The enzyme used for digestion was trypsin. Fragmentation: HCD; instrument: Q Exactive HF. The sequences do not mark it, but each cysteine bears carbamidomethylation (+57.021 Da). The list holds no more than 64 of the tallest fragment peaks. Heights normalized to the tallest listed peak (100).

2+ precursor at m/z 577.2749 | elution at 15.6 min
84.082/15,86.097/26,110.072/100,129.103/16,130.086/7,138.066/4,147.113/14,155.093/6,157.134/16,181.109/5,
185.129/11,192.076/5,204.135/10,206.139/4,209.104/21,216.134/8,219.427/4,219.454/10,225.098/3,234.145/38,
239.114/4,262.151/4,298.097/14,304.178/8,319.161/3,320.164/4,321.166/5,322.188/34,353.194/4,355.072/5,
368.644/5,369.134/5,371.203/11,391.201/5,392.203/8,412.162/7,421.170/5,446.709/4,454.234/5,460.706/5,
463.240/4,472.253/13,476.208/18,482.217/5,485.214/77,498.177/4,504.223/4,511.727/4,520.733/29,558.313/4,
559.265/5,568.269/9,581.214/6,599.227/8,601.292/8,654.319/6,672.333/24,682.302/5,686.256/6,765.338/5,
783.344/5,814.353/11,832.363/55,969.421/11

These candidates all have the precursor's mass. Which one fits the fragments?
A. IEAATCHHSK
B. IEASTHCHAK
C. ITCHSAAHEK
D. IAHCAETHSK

D = IAHCAETHSK. b and y ions matched in the spectrum: 7 for A, 4 for B, 3 for C and 17 for D.

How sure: 0.99
Peak assignments:
* 147.113 = y1
* 234.145 = y2
* 371.203 = y3
* 472.253 = y4
* 601.292 = y5
* 672.333 = y6
* 832.363 = y7
* 969.421 = y8
* 485.214 = y8++
* 520.733 = y9++
* 185.129 = b2
* 322.188 = b3
* 482.217 = b4
* 682.302 = b6
* 783.344 = b7
* 460.706 = b8++
* 504.223 = b9++
* 129.103 = y1-H2O
* 130.086 = y1-NH3
* 216.134 = y2-H2O
* 353.194 = y3-H2O
* 654.319 = y6-H2O
* 814.353 = y7-H2O
* 476.208 = y8-H2O++
* 511.727 = y9-H2O++
* 304.178 = b3-H2O
* 765.338 = b7-H2O
* 157.134 = a2
* 568.269 = prec-H2O++
* 181.109 = AH-CO internal
* 209.104 = AH internal
* 225.098 = HS internal
* 239.114 = TH internal
* 298.097 = HC internal
* 369.134 = AHC internal
* 498.177 = HCAE internal
* 84.082 = imm. K-NH3
* 86.097 = imm. L/I
* 110.072 = imm. H